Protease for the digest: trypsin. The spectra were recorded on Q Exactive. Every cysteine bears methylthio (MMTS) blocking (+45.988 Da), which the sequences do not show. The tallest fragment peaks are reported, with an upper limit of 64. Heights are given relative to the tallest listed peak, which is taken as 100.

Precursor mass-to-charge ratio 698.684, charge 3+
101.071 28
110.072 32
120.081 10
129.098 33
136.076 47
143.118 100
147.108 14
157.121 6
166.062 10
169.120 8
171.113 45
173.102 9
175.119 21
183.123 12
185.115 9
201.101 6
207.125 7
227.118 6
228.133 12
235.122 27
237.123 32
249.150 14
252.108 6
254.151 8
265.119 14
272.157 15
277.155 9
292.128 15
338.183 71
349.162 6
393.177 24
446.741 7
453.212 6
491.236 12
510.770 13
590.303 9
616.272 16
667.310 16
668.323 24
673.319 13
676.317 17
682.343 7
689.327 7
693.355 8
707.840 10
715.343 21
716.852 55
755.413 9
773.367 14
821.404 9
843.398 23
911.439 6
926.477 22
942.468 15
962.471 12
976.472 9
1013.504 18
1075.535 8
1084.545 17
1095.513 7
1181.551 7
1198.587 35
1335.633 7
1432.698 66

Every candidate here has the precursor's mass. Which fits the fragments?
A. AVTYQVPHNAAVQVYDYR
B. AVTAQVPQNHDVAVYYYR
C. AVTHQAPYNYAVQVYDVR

Pick A, AVTYQVPHNAAVQVYDYR. Matching b and y ions: 17 for A, 5 for B and 4 for C.

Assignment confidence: 0.99
Peak identities:
143.118  a_2
338.183  y_2
1432.698  y_12
716.852  y_12(2+)
136.076  imm(Y)
171.113  b_2
1198.587  y_10
110.072  imm(H)
237.123  internal TY-CO
101.071  imm(Q)
393.177  internal TYQ
668.323  y_11(2+)
843.398  y_6
715.343  y_5
175.119  y_1
1013.504  y_8
1084.545  y_9
616.272  y_4
292.128  internal YQ
272.157  b_3
942.468  y_7
265.119  internal TY
962.471  y_16(2+)
491.236  internal PHNAA
228.133  internal QV
707.840  y_12-H2O(2+)
821.404  y_14-H2O(2+)
590.303  internal PHNAAV
254.151  b_3-H2O
1335.633  y_11
1181.551  y_10-NH3
453.212  y_3
349.162  internal PHN
252.108  internal HN